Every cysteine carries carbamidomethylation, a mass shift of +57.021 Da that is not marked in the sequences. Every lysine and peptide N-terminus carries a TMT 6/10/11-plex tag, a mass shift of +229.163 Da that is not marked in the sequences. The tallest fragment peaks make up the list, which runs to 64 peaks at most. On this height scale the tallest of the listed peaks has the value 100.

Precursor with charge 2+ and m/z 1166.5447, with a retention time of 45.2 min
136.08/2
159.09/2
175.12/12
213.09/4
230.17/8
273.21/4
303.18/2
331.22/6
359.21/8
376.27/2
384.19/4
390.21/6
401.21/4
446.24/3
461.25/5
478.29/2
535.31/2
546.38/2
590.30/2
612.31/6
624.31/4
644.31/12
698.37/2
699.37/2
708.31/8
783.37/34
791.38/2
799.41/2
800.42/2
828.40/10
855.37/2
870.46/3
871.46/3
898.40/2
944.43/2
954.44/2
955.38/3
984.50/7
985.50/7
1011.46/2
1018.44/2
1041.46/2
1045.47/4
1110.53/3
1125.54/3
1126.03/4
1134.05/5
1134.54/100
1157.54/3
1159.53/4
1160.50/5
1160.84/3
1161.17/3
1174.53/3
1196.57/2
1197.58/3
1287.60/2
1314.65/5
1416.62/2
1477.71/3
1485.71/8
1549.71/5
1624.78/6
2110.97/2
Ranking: {"ESM[+15.9949]DFYGVIFDGNPNPER": "99%"}
PTMs: oxidation on M3
Monoisotopic mass: 2331.0681 Da
Mass error: +2.9 ppm
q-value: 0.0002
Precursor neutral mass: 2331.075 Da
Residues whose order the peaks leave open: M3-D4, G7-V8, G12-N13, P14-N15, P16-E17
Labelled peaks:
* 136.08 = immonium Y
* 175.12 = y1
* 230.17 = whole tag
* 331.22 = a1
* 359.21 = b1
* 384.19 = y3-NH3
* 401.21 = y3
* 446.24 = b2
* 612.31 = y5
* 644.31 = b4-CH4SO
* 708.31 = b4
* 783.37 = y7
* 791.38 = b5-CH4SO
* 855.37 = b5
* 898.40 = y8
* 954.44 = b6-CH4SO
* 1011.46 = b7-CH4SO
* 1018.44 = b6
* 1045.47 = y9
* 1110.53 = b8-CH4SO
* 1134.54 = precursor-CH4SO²⁺
* 1157.54 = precursor-H2O²⁺
* 1174.53 = b8
* 1287.60 = b9
* 1314.65 = y12
* 1477.71 = y13
* 1485.71 = b11-CH4SO
* 1549.71 = b11
* 1624.78 = y14

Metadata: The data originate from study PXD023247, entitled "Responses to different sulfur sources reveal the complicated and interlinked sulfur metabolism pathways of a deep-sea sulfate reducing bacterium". The sample was taken from Oceanidesulfovibrio marinus. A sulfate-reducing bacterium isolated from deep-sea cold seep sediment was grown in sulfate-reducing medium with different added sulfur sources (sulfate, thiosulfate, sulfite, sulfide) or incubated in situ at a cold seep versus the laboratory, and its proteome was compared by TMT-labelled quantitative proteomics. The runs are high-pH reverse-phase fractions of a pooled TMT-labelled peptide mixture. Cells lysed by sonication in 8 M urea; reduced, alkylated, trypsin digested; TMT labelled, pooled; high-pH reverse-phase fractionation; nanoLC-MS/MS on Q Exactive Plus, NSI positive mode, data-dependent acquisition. Sample conditions: run type: fraction series; strain: CS1; material: cells. Protease for the digest: trypsin. Instrument = Q Exactive Plus; fragmentation = HCD.